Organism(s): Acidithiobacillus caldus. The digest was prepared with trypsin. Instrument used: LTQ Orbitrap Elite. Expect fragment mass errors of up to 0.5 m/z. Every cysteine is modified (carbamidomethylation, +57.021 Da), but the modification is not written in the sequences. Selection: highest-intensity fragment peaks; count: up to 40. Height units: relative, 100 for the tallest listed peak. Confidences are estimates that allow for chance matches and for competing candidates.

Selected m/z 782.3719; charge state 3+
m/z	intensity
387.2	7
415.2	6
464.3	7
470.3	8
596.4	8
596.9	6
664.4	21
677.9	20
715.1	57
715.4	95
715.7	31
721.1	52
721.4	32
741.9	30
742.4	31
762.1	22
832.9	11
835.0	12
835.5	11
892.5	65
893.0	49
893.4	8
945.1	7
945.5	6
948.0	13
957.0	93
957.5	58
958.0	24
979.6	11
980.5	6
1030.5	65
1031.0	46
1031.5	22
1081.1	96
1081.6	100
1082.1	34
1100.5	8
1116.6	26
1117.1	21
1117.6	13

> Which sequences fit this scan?
IATFEDDAGAYRQQDAEGFIK (high, 99%)

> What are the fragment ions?
y4 (464.3); y6 (664.4); y10(2+) (596.4); y11(2+) (677.9); y13(2+) (741.9); y15(2+) (835.0); y16(2+) (892.5); y17(2+) (957.0); y18(2+) (1030.5); y19(2+) (1081.1); y19(3+) (721.1); y20(2+) (1116.6); y17-18(2+) (948.0); b4-18 (415.2)

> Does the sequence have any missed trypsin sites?
Missed cleavage count: 1; located after R12.

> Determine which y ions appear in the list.
y4, y6, y10, y11, y13, y15, y16, y17, y18, y19 and y20.

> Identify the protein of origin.
Argininosuccinate synthase (argG, A0A1E7YSB2), residues 365 to 385.